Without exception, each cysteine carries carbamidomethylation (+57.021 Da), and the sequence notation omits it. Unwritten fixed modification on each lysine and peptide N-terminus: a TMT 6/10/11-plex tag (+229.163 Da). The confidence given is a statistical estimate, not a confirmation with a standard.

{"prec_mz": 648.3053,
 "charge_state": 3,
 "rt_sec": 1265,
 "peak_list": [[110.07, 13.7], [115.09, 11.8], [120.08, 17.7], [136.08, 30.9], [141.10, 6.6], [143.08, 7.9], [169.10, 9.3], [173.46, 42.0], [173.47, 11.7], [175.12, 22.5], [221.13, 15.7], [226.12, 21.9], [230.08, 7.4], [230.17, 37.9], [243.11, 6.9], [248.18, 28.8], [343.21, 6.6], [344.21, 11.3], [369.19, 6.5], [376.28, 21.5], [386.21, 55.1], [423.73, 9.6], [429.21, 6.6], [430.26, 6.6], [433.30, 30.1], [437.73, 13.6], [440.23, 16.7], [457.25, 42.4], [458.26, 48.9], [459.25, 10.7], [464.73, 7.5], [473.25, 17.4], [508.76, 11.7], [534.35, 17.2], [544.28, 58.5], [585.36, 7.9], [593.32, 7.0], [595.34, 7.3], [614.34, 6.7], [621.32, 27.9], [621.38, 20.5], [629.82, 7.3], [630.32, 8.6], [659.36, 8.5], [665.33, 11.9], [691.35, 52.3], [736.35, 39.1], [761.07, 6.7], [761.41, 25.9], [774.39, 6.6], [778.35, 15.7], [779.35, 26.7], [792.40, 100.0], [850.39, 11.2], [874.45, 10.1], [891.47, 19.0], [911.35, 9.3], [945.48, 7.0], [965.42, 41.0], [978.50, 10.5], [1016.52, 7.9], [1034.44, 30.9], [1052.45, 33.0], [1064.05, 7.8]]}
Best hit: NNYDNDSVTFSPQGR
Certainty: fairly high, 90%
Also possible: none
Theoretical neutral mass: 1941.9020 Da
Matched intensity: 56%
Backbone bonds with an ion: 12 of 14
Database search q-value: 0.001
Taxon: Chaetomium thermophilum
Residues whose order the peaks leave open: P12-G14
Peak annotations:
m/z 120.08: imm. F
m/z 136.08: imm. Y
m/z 175.12: y1
m/z 226.12: internal-PQ
m/z 230.08: internal-DN
m/z 230.17: intact tag
m/z 344.21: b1
m/z 430.26: a2
m/z 437.73: y8-NH3++
m/z 440.23: y4-NH3
m/z 457.25: y4
m/z 458.26: b2
m/z 544.28: y5
m/z 593.32: a3
m/z 621.32: b3
m/z 691.35: y6
m/z 736.35: b4
m/z 774.39: y7-H2O
m/z 792.40: y7
m/z 850.39: b5
m/z 891.47: y8
m/z 965.42: b6
m/z 978.50: y9
m/z 1034.44: b7-H2O
m/z 1052.45: b7

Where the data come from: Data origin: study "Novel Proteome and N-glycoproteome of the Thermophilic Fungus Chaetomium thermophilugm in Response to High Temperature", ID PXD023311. The sample analysed here came from Thermochaetoides thermophila. Recorded for this sample: strain: CGMCC 3.17990; material: mycelium; medium: CCM medium; time: 3 days growth; temperature: 30, 50 and 55 °C mixed in one TMT set; fraction: 3. Protease: trypsin. The spectra come from Q Exactive Plus, and fragmentation was by HCD.